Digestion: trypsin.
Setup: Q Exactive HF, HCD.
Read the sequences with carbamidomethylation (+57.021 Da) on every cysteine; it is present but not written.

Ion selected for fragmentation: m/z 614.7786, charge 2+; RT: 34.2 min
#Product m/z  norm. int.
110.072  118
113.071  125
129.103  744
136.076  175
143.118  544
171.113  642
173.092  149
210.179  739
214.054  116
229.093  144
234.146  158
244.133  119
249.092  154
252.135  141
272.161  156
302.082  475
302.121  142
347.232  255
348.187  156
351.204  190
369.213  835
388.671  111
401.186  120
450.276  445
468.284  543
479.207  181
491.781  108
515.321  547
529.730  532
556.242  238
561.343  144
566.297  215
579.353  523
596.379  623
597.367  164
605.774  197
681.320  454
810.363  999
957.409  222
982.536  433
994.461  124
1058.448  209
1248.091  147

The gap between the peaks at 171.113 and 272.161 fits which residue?
Gap 101.048: threonine (T), residue mass 101.048.

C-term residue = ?
Residue: lysine (K).

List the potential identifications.
VATM[Oxidation]EDFANSK
ID confidence: secure, 99%

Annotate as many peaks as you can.
810.363 (y7), 129.103 (y1-H2O), 171.113 (b2), 143.118 (a2), 529.730 (y9++), 681.320 (y6), 556.242 (y10-H2O++), 957.409 (y8), 566.297 (y5), 1058.448 (y9), 605.774 (precursor-H2O++), 479.207 (y8++), 234.146 (y2), 348.187 (y3), 272.161 (b3), 401.186 (b4-H2O)

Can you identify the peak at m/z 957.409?
The annotation at m/z 957.409 is y8, which stands for the last 8 residues (MEDFANSK), charge 1+.

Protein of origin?
Phosphoglucomutase (BSQ49_03095, A0A3Q8C8Z5, Liquorilactobacillus hordei), residues 494 to 504.

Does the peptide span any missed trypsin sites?
There are none.

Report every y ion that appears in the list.
y2, y3, y5, y6, y7, y8 and y9.